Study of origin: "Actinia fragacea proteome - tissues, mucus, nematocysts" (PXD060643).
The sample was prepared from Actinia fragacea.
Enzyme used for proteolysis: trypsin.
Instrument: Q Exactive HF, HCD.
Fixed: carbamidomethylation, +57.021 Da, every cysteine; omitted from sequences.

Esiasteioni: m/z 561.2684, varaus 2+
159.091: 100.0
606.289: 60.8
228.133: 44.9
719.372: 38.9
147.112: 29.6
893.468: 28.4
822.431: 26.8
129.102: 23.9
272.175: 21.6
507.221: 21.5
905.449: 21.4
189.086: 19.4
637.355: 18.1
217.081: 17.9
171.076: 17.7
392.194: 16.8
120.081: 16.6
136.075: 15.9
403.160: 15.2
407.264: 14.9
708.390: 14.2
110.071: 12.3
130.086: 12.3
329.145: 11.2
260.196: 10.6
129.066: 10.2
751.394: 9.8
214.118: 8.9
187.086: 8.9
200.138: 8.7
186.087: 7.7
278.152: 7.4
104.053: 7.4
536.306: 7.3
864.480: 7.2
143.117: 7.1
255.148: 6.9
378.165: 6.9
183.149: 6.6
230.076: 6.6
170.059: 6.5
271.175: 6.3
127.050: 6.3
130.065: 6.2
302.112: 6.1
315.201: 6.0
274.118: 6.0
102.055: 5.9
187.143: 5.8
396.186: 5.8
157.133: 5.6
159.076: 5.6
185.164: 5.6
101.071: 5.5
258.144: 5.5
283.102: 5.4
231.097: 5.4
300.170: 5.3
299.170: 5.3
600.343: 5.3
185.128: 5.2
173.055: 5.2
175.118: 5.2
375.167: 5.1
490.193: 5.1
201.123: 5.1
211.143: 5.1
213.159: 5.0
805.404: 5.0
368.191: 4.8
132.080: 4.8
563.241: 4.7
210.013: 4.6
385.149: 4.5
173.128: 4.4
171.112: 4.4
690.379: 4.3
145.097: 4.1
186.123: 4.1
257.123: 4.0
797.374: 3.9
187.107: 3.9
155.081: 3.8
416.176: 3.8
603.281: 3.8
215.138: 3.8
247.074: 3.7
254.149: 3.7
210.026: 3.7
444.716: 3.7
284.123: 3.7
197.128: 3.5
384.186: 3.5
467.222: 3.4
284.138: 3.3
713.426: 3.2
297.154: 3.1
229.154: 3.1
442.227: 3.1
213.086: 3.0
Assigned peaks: 104.053 (imm(M)) | 129.102 (y1-H2O) | 130.086 (y1-NH3) | 147.112 (y1) | 159.091 (imm(W)) | 189.086 (a2) | 217.081 (b2) | 278.152 (y2) | 329.145 (internal VDN) | 375.167 (a3) | 385.149 (b3-H2O) | 392.194 (y3) | 403.160 (b3) | 442.227 (internal IVDN) | 444.716 (y7-NH3++) | 490.193 (y4-NH3) | 507.221 (y4) | 606.289 (y5) | 719.372 (y6) | 905.449 (y7)
Ranking:
1. TDWIVDNMK [0.99]
Elemental formula: C49H76N12O16S; Calculated mass: 1120.5223 Da; Intensity explained: 41%; Backbone bonds with an ion: 7 of 8; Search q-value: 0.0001; Protein: Reticulocalbin-3 (LOC116295890, A0A6P8HTJ0); Location: 98-106; Precursor neutral mass: 1120.522 Da; Cleavage: one end was not made by the enzyme